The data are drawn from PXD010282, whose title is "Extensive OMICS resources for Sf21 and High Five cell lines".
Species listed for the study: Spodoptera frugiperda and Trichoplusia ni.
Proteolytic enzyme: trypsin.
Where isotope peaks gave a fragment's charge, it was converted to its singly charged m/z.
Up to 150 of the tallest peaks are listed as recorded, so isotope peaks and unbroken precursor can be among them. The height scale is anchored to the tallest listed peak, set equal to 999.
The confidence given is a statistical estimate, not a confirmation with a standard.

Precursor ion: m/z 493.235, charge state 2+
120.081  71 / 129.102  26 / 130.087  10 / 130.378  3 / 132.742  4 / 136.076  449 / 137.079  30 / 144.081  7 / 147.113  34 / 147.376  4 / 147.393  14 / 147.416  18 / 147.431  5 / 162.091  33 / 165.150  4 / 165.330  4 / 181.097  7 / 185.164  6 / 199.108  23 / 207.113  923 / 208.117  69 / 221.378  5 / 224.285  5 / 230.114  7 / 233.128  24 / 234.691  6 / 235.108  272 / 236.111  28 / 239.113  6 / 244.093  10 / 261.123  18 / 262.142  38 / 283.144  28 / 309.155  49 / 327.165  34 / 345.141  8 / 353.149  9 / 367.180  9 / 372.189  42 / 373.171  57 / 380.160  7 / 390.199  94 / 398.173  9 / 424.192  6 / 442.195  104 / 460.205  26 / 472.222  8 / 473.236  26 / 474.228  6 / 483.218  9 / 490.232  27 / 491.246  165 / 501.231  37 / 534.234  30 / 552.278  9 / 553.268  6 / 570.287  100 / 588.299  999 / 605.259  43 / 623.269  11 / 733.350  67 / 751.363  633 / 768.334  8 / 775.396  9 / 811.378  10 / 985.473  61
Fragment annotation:
| m/z | ion |
|---|---|
| 147.11 | y1 +K |
| 262.14 | y2 +D |
| 390.20 | y3 +Q |
| 491.25 | y4 +T |
| 588.30 | y5 +P |
| 751.36 | y6 +Y |
| 235.11 | b2 +SF |
| 398.17 | b3 +Y |
| 129.10 | y1-H2O |
| 130.09 | y1-NH3 |
| 372.19 | y3-H2O |
| 373.17 | y3-NH3 |
| 473.24 | y4-H2O |
| 570.29 | y5-H2O |
| 733.35 | y6-H2O |
| 367.18 | y6-H2O++ |
| 380.16 | b3-H2O |
| 207.11 | a2 |
| 181.10 | internal PT-H2O |
| 199.11 | internal PT |
| 230.11 | internal TQ |
| 233.13 | internal YP-CO |
| 244.09 | internal QD |
| 261.12 | internal YP |
| 309.16 | internal PTQ-H2O |
| 327.17 | internal PTQ |
| 345.14 | internal TQD |
| 442.20 | internal PTQD |
| 490.23 | internal YPTQ |
| 120.08 | F immonium |
| 136.08 | Y immonium |
| 137.08 | Y immonium 13C |
| 208.12 | a2 13C |
| 236.11 | b2 13C |
Peptide: SFYPTQDK
How sure: 99%
Explained intensity: 91%
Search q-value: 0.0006
Neutral mass: 984.455 Da
Residues whose order the peaks leave open: S1-F2